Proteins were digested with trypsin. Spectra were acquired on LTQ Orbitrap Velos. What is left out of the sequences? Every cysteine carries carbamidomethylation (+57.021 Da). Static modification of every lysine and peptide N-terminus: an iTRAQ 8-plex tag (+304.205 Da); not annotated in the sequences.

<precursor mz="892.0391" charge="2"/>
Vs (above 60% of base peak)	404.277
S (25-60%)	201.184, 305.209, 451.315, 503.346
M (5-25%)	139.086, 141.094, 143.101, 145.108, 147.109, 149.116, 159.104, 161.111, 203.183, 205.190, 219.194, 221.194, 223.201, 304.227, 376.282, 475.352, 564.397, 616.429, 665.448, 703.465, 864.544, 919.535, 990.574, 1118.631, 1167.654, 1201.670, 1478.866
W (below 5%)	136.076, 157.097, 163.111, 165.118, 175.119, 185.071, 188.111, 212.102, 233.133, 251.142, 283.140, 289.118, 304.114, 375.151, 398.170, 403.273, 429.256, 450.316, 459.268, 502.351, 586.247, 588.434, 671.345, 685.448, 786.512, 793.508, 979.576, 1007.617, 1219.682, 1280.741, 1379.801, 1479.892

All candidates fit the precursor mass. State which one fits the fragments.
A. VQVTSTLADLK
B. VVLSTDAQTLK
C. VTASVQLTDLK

It is B, VVLSTDAQTLK. Ion matches (b and y): 5 for A, 17 for B and 5 for C.

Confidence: very high
Peak assignments:
- b_1, 404.28
- b_2, 503.35
- y_1, 451.32
- whole tag, 305.21
- b_3, 616.43
- b_6, 919.54
- a_1, 376.28
- y_2, 564.40
- y_5, 864.54
- y_3, 665.45
- b_7, 990.57
- a_2, 475.35
- b_8, 1118.63
- b_4, 703.47
- y_8, 1167.65
- b_9-H2O, 1201.67
- b_4-H2O, 685.45
- y_10, 1379.80
- y_9, 1280.74
- a_3, 588.43
- b_9, 1219.68
- y_6, 979.58
- b_5-H2O, 786.51
- int(STDA), 375.15
- y_4, 793.51
- int(STD), 304.11